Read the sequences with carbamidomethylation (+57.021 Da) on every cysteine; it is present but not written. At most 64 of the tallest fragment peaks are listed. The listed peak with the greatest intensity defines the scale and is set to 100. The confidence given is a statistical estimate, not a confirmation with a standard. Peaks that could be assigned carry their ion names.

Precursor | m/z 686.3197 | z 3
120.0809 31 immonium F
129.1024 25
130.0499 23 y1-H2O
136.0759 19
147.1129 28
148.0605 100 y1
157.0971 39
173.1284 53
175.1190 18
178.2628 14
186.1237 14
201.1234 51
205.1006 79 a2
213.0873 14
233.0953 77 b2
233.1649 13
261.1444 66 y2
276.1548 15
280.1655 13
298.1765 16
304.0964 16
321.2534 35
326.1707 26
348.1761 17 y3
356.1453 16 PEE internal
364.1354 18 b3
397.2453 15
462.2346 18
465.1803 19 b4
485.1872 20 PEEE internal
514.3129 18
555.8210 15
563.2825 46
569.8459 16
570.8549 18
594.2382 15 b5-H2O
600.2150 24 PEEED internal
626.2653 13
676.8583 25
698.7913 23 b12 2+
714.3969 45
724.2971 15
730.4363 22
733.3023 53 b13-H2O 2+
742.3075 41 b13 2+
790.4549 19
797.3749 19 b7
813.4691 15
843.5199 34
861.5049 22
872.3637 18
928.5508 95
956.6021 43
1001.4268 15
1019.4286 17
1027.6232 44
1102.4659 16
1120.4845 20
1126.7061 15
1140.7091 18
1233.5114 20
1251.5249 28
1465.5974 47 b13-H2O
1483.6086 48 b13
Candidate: TMMTFGKPEEEDSILSLE
Reliability: very high, 99%
Close rivals: none
Molecular formula: C88H141N19O33S2
Monoisotopic mass: 2055.9381 Da
Error: -0.4 ppm
Cleavages seen: 9 of 17
Neutral mass: 2055.937 Da
Cleavage: one end was not made by the enzyme
Residues whose order the peaks leave open: T1-M2, F5-K7, P8-D12

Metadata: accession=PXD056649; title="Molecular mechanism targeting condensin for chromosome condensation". Taxon: Saccharomyces cerevisiae. The sample: material: recombinant full-length Sgo1 with condensin holo-complex; treatment: BS3 crosslinking; extract: gel band, GluC then trypsin digest. Proteolytic enzyme: trypsin. Data acquired on Orbitrap Fusion Lumos.